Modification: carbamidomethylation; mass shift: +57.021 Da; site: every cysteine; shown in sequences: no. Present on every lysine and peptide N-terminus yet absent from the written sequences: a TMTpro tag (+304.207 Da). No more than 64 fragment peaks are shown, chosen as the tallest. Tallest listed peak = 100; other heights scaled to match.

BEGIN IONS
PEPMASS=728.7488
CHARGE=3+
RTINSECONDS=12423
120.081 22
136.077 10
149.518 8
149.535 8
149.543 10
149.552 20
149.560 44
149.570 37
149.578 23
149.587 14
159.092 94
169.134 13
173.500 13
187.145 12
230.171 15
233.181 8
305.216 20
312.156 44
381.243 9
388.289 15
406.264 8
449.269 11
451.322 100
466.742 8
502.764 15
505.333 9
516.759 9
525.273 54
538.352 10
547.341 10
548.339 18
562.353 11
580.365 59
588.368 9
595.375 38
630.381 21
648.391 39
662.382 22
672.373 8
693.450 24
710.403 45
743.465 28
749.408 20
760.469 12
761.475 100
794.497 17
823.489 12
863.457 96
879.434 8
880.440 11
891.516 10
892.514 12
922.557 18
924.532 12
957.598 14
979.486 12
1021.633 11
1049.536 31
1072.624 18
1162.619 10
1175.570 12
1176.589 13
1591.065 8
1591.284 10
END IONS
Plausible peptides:
1. ELTLPVDSTTLDGSK [99%]
Modified residues: only the fixed ones; Chemical formula: C83[13C]14H164N18[15N]4O33; Matched intensity: 36%; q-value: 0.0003
Assignments: 305.216 tag ion, 312.156 int. PVD, 406.264 a1, 451.322 y1, 538.352 y2, 547.341 b2, 595.375 y3, 630.381 b3-H2O, 648.391 b3, 710.403 y4, 743.465 b4-H2O, 761.475 b4, 823.489 y5, 924.532 y6, 957.598 b6, 1072.624 b7

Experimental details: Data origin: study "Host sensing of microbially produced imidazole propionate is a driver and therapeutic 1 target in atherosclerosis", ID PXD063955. Organism of origin: Mus musculus. Enzymatic digestion was performed using trypsin. Acquisition: HCD on Orbitrap Fusion.